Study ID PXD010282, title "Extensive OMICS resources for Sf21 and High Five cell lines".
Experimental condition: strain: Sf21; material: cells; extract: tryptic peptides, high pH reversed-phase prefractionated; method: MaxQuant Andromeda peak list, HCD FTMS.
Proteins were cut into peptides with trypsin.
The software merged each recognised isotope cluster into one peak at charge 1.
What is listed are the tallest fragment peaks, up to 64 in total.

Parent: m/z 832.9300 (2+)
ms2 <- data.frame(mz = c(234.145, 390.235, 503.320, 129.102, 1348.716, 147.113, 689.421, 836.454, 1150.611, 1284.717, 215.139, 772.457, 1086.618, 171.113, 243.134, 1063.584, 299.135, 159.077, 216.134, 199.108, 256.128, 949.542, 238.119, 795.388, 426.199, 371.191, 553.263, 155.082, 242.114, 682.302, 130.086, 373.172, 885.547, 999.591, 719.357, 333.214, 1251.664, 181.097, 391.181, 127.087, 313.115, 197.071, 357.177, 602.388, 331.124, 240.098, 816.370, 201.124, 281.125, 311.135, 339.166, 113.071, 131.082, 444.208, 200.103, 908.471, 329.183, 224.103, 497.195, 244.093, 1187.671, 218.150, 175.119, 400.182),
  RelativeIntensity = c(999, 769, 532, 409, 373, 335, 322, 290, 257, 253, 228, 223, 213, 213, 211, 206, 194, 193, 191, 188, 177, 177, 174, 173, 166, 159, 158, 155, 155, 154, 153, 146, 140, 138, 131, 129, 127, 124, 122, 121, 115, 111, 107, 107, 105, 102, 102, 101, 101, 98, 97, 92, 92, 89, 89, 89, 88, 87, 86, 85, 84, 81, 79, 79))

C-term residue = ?
Lysine, K.

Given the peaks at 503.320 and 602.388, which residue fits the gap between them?
Gap 99.068: valine (V), residue mass 99.068.

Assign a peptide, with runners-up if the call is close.
ASTGPTSNLM[+15.9949]SVLGVSK
Conf.: 99%

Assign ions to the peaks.
| m/z | ion |
|---|---|
| 127.087 | internal GP-CO |
| 129.102 | y1-H2O |
| 130.086 | y1-NH3 |
| 131.082 | a2 |
| 147.113 | y1 |
| 155.082 | internal GP |
| 159.077 | b2 |
| 171.113 | internal LG |
| 181.097 | internal PT-H2O |
| 199.108 | internal PT |
| 216.134 | y2-H2O |
| 234.145 | y2 |
| 238.119 | internal TGP-H2O |
| 242.114 | b3-H2O |
| 256.128 | internal TGP |
| 299.135 | b4-H2O |
| 333.214 | y3 |
| 357.177 | internal TGPT |
| 390.235 | y4 |
| 400.182 | internal PTSN |
| 503.320 | y5 |
| 602.388 | y6 |
| 689.421 | y7 |
| 772.457 | y8-CH4SO |
| 836.454 | y8 |
| 885.547 | y9-CH4SO |
| 949.542 | y9 |
| 999.591 | y10-CH4SO |
| 1063.584 | y10 |
| 1086.618 | y11-CH4SO |
| 1150.611 | y11 |
| 1187.671 | y12-CH4SO |
| 1251.664 | y12 |
| 1284.717 | y13-CH4SO |
| 1348.716 | y13 |